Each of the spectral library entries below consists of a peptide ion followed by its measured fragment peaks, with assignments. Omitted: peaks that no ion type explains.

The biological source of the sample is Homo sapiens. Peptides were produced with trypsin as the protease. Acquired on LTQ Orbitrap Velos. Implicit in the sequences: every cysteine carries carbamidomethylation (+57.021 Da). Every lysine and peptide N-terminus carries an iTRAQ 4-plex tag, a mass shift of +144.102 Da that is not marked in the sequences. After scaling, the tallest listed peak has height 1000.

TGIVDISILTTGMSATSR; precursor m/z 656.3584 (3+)
145.11;436 whole tag
175.12;322 y1
246.16;103 b1
388.27;185 a3
416.26;298 b3
434.24;114 y4
515.33;328 b4
521.27;333 y5
630.36;1000 b5
652.30;190 y6
709.33;696 y7
743.44;285 b6
810.38;356 y8
812.46;932 b7-H2O
830.47;412 b7
852.45;173 y17-H2O^2
911.43;384 y9
925.55;217 b8-H2O
How sure: 0.99